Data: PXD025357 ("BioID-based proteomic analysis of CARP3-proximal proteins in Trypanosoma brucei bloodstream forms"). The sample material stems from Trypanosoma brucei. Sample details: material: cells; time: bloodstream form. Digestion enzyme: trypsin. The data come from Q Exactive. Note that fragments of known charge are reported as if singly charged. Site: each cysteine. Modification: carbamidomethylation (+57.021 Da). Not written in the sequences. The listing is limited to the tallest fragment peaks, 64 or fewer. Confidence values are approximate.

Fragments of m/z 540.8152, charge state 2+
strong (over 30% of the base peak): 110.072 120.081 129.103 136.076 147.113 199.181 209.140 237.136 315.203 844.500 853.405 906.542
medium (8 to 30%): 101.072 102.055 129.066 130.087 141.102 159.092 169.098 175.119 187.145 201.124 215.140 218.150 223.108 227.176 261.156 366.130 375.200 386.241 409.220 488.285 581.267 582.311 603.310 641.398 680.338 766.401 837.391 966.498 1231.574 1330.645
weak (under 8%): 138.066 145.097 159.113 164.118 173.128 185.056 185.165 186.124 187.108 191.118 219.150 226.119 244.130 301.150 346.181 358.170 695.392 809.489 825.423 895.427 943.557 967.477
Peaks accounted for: y1 (147.113) | y2 (218.150) | y3 (315.203) | y4 (386.241) | y8 (844.500) | b2 (237.136) | b5 (582.311) | b6 (695.392) | y1-H2O (129.103) | y1-NH3 (130.087) | y2-NH3 (201.124) | a2 (209.140) | int. TLM (346.181) | immonium H (110.072)
Assignment: HVTLMLAPAK
Assignment confidence: 0.99
Alternative assignments: none
Mods: none | Elemental formula: C49H85N13O12S | Monoisotopic mass: 1079.6161 Da | Error: -0.3 ppm | Matched intensity: 35% | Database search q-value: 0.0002 | From protein: Leucine-rich repeat protein (LRRP) (Tb10.61.2060, Q388E2) | Taxon: Trypanosoma brucei | Measured neutral mass: 1079.616 Da | Stretches of unproven order: H1-V2, T3-M5